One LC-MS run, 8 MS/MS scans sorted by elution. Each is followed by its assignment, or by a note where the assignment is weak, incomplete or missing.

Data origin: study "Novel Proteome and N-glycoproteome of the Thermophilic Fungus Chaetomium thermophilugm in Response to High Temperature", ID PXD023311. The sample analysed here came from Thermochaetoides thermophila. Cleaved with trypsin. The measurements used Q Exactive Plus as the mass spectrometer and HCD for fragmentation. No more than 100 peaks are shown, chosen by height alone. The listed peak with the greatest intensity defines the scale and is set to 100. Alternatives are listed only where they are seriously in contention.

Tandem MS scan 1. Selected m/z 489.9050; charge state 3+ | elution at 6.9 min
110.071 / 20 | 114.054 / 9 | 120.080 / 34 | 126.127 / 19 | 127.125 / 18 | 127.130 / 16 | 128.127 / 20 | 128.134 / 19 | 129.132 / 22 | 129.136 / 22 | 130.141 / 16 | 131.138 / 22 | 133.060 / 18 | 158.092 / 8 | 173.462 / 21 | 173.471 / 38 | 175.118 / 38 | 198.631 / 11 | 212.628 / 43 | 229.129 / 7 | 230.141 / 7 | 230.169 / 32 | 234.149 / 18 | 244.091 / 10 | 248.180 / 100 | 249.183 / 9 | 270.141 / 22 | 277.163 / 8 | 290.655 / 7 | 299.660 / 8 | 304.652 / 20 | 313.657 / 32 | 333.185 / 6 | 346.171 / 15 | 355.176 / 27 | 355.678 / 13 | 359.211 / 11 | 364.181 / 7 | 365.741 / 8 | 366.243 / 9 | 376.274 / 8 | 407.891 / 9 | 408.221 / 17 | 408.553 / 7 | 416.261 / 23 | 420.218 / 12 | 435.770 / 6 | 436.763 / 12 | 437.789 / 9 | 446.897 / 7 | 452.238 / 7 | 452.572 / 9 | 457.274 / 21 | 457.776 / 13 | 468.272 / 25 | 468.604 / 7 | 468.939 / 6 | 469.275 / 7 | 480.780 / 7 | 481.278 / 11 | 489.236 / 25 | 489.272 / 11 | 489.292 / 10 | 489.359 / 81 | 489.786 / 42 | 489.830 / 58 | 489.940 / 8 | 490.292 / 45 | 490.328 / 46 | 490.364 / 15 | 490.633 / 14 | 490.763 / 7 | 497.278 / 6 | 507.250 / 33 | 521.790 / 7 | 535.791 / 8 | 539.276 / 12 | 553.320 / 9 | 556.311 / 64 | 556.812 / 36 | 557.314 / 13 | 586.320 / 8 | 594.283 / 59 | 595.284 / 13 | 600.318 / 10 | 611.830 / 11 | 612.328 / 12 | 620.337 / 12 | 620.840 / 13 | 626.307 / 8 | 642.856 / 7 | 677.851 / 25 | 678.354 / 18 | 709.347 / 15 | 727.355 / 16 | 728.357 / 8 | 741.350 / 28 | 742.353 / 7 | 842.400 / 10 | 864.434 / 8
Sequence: [+229.1629]-H[+57.0215]DSTFSSSSAR
Assignment confidence: 70%
What each peak is: 110.071 imm H; 120.080 imm F; 126.127 reporter; 127.125 reporter; 127.130 reporter; 128.127 reporter; 128.134 reporter; 129.132 reporter; 129.136 reporter; 130.141 reporter; 131.138 reporter; 158.092 y1-NH3; 175.118 y1; 212.628 b1²⁺; 229.129 y2-NH3; 230.169 tag ion; 270.141 b2²⁺; 304.652 b3-H2O²⁺; 313.657 b3²⁺; 333.185 y3; 355.176 b4-H2O²⁺; 355.678 b4-H2O²⁺ iso1; 364.181 b4²⁺; 420.218 y4; 507.250 y5; 539.276 b2; 594.283 y6; 595.284 y6 iso1; 626.307 b3; 709.347 b4-H2O; 727.355 b4; 728.357 b4 iso1; 741.350 y7; 742.353 y7 iso1; 842.400 y8

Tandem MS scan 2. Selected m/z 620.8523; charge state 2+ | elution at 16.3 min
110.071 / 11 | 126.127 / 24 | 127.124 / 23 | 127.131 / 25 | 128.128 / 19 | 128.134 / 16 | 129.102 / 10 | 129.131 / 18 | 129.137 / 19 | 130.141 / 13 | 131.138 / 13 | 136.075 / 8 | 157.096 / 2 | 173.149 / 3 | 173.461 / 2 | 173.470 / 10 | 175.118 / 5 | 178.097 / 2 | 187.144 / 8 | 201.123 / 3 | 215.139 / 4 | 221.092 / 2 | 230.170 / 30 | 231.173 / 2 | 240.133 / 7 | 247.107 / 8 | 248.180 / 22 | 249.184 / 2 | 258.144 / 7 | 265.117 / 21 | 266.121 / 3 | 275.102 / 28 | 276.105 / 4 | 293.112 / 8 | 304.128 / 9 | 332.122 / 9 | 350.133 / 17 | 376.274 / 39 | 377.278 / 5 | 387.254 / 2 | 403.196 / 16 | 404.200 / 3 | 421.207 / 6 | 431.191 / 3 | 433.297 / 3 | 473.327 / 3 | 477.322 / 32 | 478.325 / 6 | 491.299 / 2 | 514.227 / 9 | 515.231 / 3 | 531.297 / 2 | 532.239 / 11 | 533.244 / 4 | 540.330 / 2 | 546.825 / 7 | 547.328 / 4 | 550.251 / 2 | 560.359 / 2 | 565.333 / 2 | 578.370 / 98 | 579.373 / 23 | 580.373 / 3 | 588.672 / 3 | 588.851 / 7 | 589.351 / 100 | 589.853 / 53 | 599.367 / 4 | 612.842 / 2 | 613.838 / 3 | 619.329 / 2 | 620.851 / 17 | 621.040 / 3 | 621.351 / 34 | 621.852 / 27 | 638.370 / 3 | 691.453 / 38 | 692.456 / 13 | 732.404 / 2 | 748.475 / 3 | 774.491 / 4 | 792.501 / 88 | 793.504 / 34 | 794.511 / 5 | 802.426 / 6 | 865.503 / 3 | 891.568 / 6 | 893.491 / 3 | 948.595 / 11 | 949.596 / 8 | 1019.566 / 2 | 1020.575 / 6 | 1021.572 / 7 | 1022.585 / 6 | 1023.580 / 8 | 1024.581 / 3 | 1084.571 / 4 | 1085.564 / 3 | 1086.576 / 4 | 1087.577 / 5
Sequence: EYGVTITTK[+229.1629]
Assignment confidence: 99%
Elemental formula: C53[13C]4H94N11[15N]O18; Calculated monoisotopic mass: 1239.6914 Da; Mass error: -1.1 ppm; Order not fixed by the main ion series: E1-Y2
What each peak is: 126.127 reporter; 127.124 reporter; 127.131 reporter; 128.128 reporter; 128.134 reporter; 129.102 internal GV-CO; 129.131 reporter; 129.137 reporter; 130.141 reporter; 131.138 reporter; 136.075 imm Y; 157.096 internal GV; 187.144 internal TI-CO; 201.123 internal VT; 215.139 internal TI; 221.092 internal YG; 230.170 tag ion; 231.173 tag ion iso1; 240.133 internal GVT-H2O; 258.144 internal GVT; 265.117 a2; 266.121 a2 iso1; 275.102 b2-H2O; 276.105 b2-H2O iso1; 293.112 b2; 332.122 b3-H2O; 350.133 b3; 376.274 y1; 377.278 y1 iso1; 421.207 internal YGVT; 431.191 b4-H2O; 477.322 y2; 478.325 y2 iso1; 532.239 b5-H2O; 533.244 b5-H2O iso1; 550.251 b5; 560.359 y3-H2O; 578.370 y3; 579.373 y3 iso1; 580.373 y3 iso2; 620.851 precursor²⁺; 691.453 y4; 692.456 y4 iso1; 774.491 y5-H2O; 792.501 y5; 793.504 y5 iso1; 794.511 y5 iso2; 891.568 y6; 948.595 y7; 949.596 y7 iso1

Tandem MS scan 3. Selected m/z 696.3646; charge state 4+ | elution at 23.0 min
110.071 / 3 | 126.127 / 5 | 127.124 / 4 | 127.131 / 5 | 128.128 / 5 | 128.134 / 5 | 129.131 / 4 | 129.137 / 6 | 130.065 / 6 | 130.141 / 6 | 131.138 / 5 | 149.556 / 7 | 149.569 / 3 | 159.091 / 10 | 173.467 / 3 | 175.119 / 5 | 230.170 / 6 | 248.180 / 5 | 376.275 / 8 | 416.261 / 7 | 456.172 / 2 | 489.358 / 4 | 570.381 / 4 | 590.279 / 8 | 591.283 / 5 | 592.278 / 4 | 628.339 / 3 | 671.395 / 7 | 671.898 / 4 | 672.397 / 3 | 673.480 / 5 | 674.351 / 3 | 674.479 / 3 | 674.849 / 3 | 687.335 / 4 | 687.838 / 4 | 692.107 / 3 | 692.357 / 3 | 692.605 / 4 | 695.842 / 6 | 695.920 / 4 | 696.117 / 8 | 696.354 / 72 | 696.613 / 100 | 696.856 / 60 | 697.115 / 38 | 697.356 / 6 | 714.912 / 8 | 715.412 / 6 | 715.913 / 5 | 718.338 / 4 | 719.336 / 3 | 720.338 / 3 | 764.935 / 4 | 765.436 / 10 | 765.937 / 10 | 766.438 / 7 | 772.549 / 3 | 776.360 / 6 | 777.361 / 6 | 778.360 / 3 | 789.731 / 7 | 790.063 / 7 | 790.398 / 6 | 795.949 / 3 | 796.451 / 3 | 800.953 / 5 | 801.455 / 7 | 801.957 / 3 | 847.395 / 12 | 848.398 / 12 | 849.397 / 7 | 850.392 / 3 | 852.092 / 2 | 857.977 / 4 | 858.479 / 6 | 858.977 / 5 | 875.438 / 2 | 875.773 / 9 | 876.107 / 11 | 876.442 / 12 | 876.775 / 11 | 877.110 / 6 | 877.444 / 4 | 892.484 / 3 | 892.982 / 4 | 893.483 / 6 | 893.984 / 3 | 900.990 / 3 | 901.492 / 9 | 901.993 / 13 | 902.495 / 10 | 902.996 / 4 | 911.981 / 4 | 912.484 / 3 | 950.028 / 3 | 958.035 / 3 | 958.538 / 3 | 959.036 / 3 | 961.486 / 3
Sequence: unassigned

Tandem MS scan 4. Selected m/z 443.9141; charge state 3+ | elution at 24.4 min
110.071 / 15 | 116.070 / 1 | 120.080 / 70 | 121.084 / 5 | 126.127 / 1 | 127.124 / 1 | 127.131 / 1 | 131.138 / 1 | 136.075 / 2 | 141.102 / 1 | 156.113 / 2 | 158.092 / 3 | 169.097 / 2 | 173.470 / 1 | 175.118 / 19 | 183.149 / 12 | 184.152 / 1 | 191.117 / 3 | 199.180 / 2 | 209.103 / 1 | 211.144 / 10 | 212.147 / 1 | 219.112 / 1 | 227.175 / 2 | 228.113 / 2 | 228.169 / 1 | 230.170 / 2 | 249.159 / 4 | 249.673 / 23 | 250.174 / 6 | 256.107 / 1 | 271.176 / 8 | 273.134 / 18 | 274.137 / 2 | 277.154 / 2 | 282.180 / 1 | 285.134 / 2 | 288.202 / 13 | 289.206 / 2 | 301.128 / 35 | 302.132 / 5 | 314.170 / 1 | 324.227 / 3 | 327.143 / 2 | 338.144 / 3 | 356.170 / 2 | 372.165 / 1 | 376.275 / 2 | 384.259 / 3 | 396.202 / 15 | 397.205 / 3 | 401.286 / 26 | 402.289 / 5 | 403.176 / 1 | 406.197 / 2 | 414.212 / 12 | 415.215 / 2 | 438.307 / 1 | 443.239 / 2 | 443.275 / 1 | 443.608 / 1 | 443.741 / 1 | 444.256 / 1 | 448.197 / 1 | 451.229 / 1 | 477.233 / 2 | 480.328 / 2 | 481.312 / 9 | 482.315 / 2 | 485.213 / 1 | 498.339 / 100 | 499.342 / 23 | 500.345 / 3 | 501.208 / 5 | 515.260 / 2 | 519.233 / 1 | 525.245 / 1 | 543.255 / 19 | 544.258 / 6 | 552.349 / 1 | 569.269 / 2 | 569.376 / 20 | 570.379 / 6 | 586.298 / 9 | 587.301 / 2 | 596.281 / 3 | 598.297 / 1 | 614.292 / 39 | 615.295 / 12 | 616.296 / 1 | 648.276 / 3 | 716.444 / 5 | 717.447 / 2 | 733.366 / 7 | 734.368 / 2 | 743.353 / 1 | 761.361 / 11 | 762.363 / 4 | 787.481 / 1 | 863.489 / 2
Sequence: HYIEAFAPLLR
Assignment confidence: 99%
Elemental formula: C64H96N16O15; Calculated monoisotopic mass: 1328.7241 Da; Mass error: -2.7 ppm; Order not fixed by the main ion series: H1-Y2
What each peak is: 110.071 imm H; 120.080 imm F; 121.084 imm F iso1; 126.127 reporter; 127.124 reporter; 127.131 reporter; 131.138 reporter; 136.075 imm Y; 141.102 internal AP-CO; 158.092 y1-NH3; 169.097 internal AP; 175.118 y1; 183.149 internal PL-CO; 184.152 internal PL-CO iso1; 191.117 internal AF-CO; 199.180 internal LL-CO; 211.144 internal PL; 212.147 internal PL iso1; 219.112 internal AF; 227.175 internal LL; 249.159 internal YI-CO; 249.673 y4²⁺; 250.174 y4²⁺ iso1; 271.176 y2-NH3; 273.134 a2; 274.137 a2 iso1; 277.154 internal YI; 282.180 internal APL; 288.202 y2; 289.206 y2 iso1; 301.128 b2; 302.132 b2 iso1; 314.170 internal IEA; 324.227 internal PLL; 384.259 y3-NH3; 396.202 b3-H2O; 397.205 b3-H2O iso1; 401.286 y3; 402.289 y3 iso1; 406.197 internal YIE; 414.212 b3; 415.215 b3 iso1; 477.233 internal YIEA; 480.328 y4-H2O; 481.312 y4-NH3; 482.315 y4-NH3 iso1; 498.339 y4; 499.342 y4 iso1; 500.345 y4 iso2; 515.260 a4; 525.245 b4-H2O; 543.255 b4; 544.258 b4 iso1; 552.349 y5-NH3; 569.376 y5; 570.379 y5 iso1; 586.298 a5; 587.301 a5 iso1; 596.281 b5-H2O; 614.292 b5; 615.295 b5 iso1; 616.296 b5 iso2; 716.444 y6; 717.447 y6 iso1; 733.366 a6; 734.368 a6 iso1; 743.353 b6-H2O; 761.361 b6; 762.363 b6 iso1; 787.481 y7

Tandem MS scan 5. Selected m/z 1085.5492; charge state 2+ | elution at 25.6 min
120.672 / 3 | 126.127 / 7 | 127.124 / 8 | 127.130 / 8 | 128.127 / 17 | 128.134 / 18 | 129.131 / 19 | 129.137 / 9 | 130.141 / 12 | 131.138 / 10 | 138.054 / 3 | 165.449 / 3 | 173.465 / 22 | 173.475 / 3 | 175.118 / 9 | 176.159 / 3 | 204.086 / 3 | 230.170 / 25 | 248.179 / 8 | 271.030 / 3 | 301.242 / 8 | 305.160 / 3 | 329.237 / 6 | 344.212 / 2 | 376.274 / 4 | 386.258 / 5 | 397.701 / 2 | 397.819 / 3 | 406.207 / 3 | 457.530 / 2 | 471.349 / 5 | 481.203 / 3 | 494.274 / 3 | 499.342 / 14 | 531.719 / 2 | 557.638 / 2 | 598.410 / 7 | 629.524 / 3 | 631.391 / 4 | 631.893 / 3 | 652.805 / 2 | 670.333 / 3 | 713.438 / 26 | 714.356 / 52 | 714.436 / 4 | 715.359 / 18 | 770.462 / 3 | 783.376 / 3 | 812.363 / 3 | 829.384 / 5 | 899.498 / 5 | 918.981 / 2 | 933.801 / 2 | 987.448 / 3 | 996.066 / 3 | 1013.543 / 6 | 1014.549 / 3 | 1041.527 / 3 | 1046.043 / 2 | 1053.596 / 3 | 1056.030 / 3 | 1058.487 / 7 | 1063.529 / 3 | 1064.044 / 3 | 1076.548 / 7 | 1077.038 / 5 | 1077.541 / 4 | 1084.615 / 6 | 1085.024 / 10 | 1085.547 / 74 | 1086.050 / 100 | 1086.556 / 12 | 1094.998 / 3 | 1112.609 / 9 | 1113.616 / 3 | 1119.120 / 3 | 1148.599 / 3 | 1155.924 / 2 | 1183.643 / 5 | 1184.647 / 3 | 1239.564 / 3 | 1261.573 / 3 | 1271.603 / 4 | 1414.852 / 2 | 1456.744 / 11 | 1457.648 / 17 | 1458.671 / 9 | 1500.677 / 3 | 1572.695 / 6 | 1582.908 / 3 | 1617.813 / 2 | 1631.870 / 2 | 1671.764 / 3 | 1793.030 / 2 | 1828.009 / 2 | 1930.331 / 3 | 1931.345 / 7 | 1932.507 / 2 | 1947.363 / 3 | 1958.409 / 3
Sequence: [+229.1629]-VGLVDGENVATGN[+0.9840]GYATFR
Assignment confidence: 99%
Elemental formula: C92[13C]4H149N24[15N]O32; Calculated monoisotopic mass: 2169.0905 Da; Mass error: -3.1 ppm; Order not fixed by the main ion series: T11-G12, G14-Y15, A16-F18
What each peak is: 126.127 reporter; 127.124 reporter; 127.130 reporter; 128.127 reporter; 128.134 reporter; 129.131 reporter; 129.137 reporter; 130.141 reporter; 131.138 reporter; 175.118 y1; 230.170 tag ion; 301.242 a1; 305.160 y2-NH3; 329.237 b1; 386.258 b2; 406.207 y3-NH3; 471.349 a3; 494.274 y4; 499.342 b3; 598.410 b4; 713.438 b5; 714.356 y6; 714.436 b5 iso1; 715.359 y6 iso1; 770.462 b6; 812.363 y7-NH3; 829.384 y7; 899.498 b7; 987.448 y9; 1013.543 b8; 1014.549 b8 iso1; 1058.487 y10; 1076.548 precursor-H2O²⁺; 1084.615 a9; 1085.547 precursor²⁺; 1086.050 precursor²⁺ iso1; 1086.556 precursor²⁺ iso2; 1112.609 b9; 1113.616 b9 iso1; 1183.643 b10; 1184.647 b10 iso1; 1271.603 y12; 1456.744 b13; 1457.648 y14; 1572.695 y15; 1671.764 y16

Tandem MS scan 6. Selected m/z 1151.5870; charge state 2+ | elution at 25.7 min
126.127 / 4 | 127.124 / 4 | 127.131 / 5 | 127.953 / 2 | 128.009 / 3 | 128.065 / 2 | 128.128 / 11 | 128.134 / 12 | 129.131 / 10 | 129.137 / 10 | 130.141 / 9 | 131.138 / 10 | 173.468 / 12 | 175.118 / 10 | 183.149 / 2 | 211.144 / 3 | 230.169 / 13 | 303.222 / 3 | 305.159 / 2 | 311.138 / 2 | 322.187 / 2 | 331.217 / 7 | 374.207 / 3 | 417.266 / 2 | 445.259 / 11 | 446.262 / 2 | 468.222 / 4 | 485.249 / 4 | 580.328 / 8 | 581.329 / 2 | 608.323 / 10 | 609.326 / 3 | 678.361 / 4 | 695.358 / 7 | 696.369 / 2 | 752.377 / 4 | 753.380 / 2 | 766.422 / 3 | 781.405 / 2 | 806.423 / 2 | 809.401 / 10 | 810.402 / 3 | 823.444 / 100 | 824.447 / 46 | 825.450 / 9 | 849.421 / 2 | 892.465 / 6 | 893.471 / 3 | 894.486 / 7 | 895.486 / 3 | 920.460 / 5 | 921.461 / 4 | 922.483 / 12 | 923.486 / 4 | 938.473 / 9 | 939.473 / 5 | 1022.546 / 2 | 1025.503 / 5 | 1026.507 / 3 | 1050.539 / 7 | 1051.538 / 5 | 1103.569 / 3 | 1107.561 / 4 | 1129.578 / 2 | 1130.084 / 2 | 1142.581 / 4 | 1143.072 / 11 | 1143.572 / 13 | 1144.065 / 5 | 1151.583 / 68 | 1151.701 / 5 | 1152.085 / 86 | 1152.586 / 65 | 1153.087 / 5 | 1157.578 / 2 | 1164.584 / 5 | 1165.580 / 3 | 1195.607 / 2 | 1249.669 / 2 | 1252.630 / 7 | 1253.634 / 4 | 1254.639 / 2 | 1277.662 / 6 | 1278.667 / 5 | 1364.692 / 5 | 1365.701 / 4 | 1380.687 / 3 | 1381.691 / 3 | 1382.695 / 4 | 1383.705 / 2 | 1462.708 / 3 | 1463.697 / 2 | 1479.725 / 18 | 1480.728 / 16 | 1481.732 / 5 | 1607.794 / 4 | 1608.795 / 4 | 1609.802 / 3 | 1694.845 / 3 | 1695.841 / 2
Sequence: [+229.1629]-TNYSGGIQGGISN[+0.9840]GAPIYFR
Assignment confidence: 99%
Elemental formula: C100[13C]4H157N26[15N]O32; Calculated monoisotopic mass: 2301.1593 Da; Mass error: +0.1 ppm; Order not fixed by the main ion series: P16-I17
What each peak is: 126.127 reporter; 127.124 reporter; 127.131 reporter; 128.128 reporter; 128.134 reporter; 129.131 reporter; 129.137 reporter; 130.141 reporter; 131.138 reporter; 175.118 y1; 183.149 internal PI-CO; 211.144 internal PI; 230.169 tag ion; 303.222 a1; 305.159 y2-NH3; 311.138 internal YF; 322.187 y2; 331.217 b1; 374.207 internal PIY; 417.266 a2; 445.259 b2; 446.262 b2 iso1; 468.222 y3-NH3; 485.249 y3; 580.328 a3; 581.329 a3 iso1; 608.323 b3; 609.326 b3 iso1; 678.361 y5-NH3; 695.358 b4; 752.377 b5; 753.380 b5 iso1; 766.422 y6; 781.405 a6; 806.423 y7-NH3; 809.401 b6; 810.402 b6 iso1; 823.444 y7; 824.447 y7 iso1; 825.450 y7 iso2; 894.486 a7; 895.486 a7 iso1; 920.460 y18-H2O²⁺; 922.483 b7; 923.486 b7 iso1; 938.473 y8; 939.473 y8 iso1; 1022.546 a8; 1025.503 y9; 1026.507 y9 iso1; 1050.539 b8; 1051.538 b8 iso1; 1107.561 b9; 1142.581 precursor-H2O²⁺; 1143.072 precursor-NH3²⁺; 1143.572 precursor-NH3²⁺ iso1; 1144.065 precursor-NH3²⁺ iso2; 1151.583 precursor²⁺; 1152.085 precursor²⁺ iso1; 1152.586 precursor²⁺ iso2; 1153.087 precursor²⁺ iso3; 1164.584 b10; 1165.580 b10 iso1; 1195.607 y11; 1249.669 a11; 1252.630 y12; 1253.634 y12 iso1; 1254.639 y12 iso2; 1277.662 b11; 1278.667 b11 iso1; 1364.692 b12; 1365.701 b12 iso1; 1380.687 y13; 1381.691 y13 iso1; 1382.695 y13 iso2; 1383.705 y13 iso3; 1462.708 b13-NH3; 1479.725 b13; 1480.728 b13 iso1; 1481.732 b13 iso2; 1607.794 b15; 1608.795 b15 iso1; 1609.802 b15 iso2; 1694.845 y17; 1695.841 y17 iso1

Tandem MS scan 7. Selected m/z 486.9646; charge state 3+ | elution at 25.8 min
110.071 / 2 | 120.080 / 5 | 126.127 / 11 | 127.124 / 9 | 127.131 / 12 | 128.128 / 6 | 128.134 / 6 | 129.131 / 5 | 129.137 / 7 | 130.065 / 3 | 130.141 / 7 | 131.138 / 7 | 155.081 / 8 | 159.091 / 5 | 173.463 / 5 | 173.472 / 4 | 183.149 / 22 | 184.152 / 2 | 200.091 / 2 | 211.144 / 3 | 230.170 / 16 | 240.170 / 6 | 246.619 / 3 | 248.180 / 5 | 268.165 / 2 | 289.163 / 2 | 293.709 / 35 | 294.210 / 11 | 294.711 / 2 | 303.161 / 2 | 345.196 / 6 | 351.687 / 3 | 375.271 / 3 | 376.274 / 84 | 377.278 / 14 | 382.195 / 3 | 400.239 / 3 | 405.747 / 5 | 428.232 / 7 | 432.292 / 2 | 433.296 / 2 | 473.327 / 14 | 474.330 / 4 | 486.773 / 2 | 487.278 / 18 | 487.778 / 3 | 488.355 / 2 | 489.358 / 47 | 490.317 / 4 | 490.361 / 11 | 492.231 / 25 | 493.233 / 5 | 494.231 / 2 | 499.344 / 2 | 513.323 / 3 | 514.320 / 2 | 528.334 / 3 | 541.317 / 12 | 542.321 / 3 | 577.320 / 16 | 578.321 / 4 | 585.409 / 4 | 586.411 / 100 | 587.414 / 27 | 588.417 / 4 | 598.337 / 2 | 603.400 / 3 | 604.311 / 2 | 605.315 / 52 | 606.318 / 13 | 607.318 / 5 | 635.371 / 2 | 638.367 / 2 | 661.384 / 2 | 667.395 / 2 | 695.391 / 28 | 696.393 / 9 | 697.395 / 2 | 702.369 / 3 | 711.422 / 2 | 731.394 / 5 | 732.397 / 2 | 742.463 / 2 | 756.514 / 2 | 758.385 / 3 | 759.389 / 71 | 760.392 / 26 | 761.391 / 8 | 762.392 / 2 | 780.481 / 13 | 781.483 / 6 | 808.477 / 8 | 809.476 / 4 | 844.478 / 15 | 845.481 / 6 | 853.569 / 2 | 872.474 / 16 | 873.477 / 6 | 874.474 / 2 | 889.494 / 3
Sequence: [+229.1629]-DM[+15.9949]LPGLPIK[+229.1629] as its M+1 isotope
Assignment confidence: 99%
Elemental formula: C61[13C]8H118N12[15N]2O17S; Calculated monoisotopic mass: 1456.8729 Da; Order not fixed by the main ion series: none
What each peak is: 126.127 reporter; 127.124 reporter; 127.131 reporter; 128.128 reporter; 128.134 reporter; 129.131 reporter; 129.137 reporter; 130.141 reporter; 131.138 reporter; 155.081 internal PG; 183.149 internal LP-CO; 184.152 internal LP-CO iso1; 211.144 internal LP; 230.170 tag ion; 268.165 internal LPG; 293.709 y3²⁺; 294.210 y3²⁺ iso1; 294.711 y3²⁺ iso2; 345.196 b1; 376.274 y1; 377.278 y1 iso1; 428.232 b2-CH4SO; 489.358 y2; 490.361 y2 iso1; 492.231 b2; 493.233 b2 iso1; 541.317 b3-CH4SO; 542.321 b3-CH4SO iso1; 577.320 a3; 578.321 a3 iso1; 586.411 y3; 587.414 y3 iso1; 588.417 y3 iso2; 605.315 b3; 606.318 b3 iso1; 607.318 b3 iso2; 638.367 b4-CH4SO; 695.391 b5-CH4SO; 696.393 b5-CH4SO iso1; 697.395 b5-CH4SO iso2; 702.369 b4; 731.394 a5; 732.397 a5 iso1; 756.514 y5; 759.389 b5; 760.392 b5 iso1; 761.391 b5 iso2; 762.392 b5 iso3; 808.477 b6-CH4SO; 809.476 b6-CH4SO iso1; 844.478 a6; 845.481 a6 iso1; 853.569 y6; 872.474 b6; 873.477 b6 iso1; 874.474 b6 iso2

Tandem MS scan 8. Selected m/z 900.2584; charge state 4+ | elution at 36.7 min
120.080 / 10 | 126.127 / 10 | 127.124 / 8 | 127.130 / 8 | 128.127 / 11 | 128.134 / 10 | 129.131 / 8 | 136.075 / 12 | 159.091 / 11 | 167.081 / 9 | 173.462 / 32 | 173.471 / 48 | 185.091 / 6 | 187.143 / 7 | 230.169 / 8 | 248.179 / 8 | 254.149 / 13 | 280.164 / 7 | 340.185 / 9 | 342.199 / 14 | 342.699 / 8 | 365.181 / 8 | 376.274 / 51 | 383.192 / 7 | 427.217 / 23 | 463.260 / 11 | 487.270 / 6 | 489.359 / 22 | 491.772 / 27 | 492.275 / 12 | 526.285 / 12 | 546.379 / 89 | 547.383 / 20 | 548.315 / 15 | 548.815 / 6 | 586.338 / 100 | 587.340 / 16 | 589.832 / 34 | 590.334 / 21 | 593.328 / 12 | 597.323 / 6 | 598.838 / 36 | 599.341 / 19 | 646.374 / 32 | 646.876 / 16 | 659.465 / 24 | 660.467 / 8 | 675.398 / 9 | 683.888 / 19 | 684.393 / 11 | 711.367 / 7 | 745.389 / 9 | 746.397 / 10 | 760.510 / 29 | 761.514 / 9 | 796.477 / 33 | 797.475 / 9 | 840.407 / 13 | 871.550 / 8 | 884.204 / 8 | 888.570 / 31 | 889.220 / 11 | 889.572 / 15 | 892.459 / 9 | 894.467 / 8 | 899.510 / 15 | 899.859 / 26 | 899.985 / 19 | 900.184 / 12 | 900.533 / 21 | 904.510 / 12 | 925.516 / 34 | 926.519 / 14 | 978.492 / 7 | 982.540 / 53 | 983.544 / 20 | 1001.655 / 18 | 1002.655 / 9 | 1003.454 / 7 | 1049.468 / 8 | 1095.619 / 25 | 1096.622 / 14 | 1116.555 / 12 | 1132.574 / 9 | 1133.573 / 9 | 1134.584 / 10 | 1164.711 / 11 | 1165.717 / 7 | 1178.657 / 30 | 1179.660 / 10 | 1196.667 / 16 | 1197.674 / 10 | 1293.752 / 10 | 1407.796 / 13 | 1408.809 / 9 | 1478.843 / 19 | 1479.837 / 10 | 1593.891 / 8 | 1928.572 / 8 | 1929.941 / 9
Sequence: [+229.1629]-AEGVPIEGLTIGAGVPSIEVANEYIQTLGLK[+229.1629] as its M+1 isotope
Assignment confidence: 99%
Elemental formula: C157[13C]8H272N36[15N]2O50; Calculated monoisotopic mass: 3596.0119 Da; Order not fixed by the main ion series: A1-G3, P5-I6, I11-V15, P16-V20
What each peak is: 126.127 reporter; 127.124 reporter; 127.130 reporter; 128.127 reporter; 128.134 reporter; 129.131 reporter; 136.075 imm Y; 167.081 internal PS-H2O; 185.091 internal PS; 230.169 tag ion; 254.149 internal GVP; 340.185 internal PIE; 342.199 internal IEV; 376.274 y1; 383.192 internal EGVP; 427.217 internal PSIE; 487.270 b3; 489.359 y2; 526.285 internal PSIEV; 546.379 y3; 547.383 y3 iso1; 586.338 b4; 587.340 b4 iso1; 597.323 internal PSIEVA; 659.465 y4; 660.467 y4 iso1; 760.510 y5; 761.514 y5 iso1; 796.477 b6; 797.475 b6 iso1; 871.550 y6-NH3; 888.570 y6; 889.572 y6 iso1; 925.516 b7; 926.519 b7 iso1; 982.540 b8; 983.544 b8 iso1; 1001.655 y7; 1002.655 y7 iso1; 1095.619 b9; 1096.622 b9 iso1; 1164.711 y8; 1165.717 y8 iso1; 1178.657 b10-H2O; 1179.660 b10-H2O iso1; 1196.667 b10; 1197.674 b10 iso1; 1293.752 y9; 1407.796 y10; 1408.809 y10 iso1; 1478.843 y11; 1479.837 y11 iso1; 1593.891 b15